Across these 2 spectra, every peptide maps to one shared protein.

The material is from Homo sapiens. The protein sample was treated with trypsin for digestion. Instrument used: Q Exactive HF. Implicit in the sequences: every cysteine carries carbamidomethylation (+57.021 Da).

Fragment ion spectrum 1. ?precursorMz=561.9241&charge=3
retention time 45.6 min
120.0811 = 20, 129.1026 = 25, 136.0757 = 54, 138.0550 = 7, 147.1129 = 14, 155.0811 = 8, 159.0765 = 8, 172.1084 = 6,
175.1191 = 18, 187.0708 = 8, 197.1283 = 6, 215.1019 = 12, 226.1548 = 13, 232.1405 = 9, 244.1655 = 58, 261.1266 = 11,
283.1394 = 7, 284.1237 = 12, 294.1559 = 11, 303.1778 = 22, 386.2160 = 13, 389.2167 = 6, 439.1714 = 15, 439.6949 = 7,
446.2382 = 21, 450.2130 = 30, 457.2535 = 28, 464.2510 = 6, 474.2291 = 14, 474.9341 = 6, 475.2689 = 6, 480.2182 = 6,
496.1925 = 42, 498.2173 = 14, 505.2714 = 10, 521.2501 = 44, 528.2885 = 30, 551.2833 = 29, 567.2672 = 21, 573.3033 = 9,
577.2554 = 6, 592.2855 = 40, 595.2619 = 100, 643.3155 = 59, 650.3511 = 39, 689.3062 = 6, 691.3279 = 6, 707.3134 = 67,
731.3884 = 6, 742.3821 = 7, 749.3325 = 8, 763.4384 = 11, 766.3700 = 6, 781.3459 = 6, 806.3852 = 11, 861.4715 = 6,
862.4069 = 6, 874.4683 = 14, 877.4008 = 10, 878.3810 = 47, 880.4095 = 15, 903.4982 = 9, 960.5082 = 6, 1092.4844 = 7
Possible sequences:
#1 DWHGVPGQ[+0.9840]VDAAM[+15.9949]AGR (95%)
Annotated peaks: internal PG = 155.0811; internal GQ[+0.9840]-CO = 159.0765; y1 = 175.1191; internal GQ[+0.9840] = 187.0708; internal VP = 197.1283; internal VD = 215.1019; y2 = 232.1405; y5++ = 261.1266; internal PGQ[+0.9840] = 284.1237; internal HGV = 294.1559; y3 = 303.1778; y4-CH4SO = 386.2160; b3 = 439.1714; b8++ = 439.6949; y4 = 450.2130; y5-CH4SO = 457.2535; b9-H2O++ = 480.2182; b4 = 496.1925; internal PGQ[+0.9840]VD = 498.2173; y5 = 521.2501; y6-CH4SO = 528.2885; a5 = 567.2672; b5-H2O = 577.2554; y6 = 592.2855; b5 = 595.2619; y7-CH4SO = 643.3155; y7-H2O = 689.3062; y7 = 707.3134; y8-CH4SO = 742.3821; b7 = 749.3325; y8 = 806.3852; b8 = 878.3810; b10 = 1092.4844

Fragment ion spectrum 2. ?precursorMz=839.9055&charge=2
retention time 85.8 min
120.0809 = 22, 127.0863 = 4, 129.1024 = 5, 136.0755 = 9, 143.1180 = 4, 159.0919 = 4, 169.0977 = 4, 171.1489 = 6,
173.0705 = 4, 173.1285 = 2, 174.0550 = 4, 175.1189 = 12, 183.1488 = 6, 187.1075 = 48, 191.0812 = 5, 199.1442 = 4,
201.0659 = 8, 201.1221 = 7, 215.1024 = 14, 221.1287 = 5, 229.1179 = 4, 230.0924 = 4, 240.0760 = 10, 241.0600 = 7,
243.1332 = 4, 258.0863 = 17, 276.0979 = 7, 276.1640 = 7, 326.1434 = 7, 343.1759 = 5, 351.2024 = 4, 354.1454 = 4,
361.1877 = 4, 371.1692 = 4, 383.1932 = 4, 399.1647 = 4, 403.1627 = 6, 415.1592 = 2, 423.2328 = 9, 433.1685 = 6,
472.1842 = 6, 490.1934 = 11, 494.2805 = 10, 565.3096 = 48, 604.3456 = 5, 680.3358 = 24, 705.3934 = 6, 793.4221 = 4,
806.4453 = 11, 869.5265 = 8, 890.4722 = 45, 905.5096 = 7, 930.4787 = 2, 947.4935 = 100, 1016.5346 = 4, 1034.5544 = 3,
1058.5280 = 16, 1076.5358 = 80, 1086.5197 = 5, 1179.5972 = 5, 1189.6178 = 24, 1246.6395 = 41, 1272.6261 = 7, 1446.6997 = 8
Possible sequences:
#1 DVW[+31.9898]GIEGPIDAAFTR (90%)
Annotated peaks: Imm-F = 120.0809; Imm-W = 159.0919; y1 = 175.1189; a2 = 187.1075; internal ID-CO = 201.1221; b2 = 215.1024; internal ID = 229.1179; internal IE = 243.1332; internal W[+31.9898]G = 276.0979; y2 = 276.1640; internal GPID = 383.1932; b3-H2O = 415.1592; y3 = 423.2328; b3 = 433.1685; b4-H2O = 472.1842; b4 = 490.1934; y5 = 565.3096; y6 = 680.3358; y7 = 793.4221; y8 = 890.4722; y9 = 947.4935; y10-H2O = 1058.5280; y10 = 1076.5358; y11 = 1189.6178; y12 = 1246.6395; y13-H2O = 1446.6997

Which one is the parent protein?
Vitronectin (VTN, P04004).

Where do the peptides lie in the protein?
DVWGIEGPIDAAFTR (198-212), DWHGVPGQVDAAMAGR (338-353).

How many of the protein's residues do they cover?
31 of 478 residues (6%).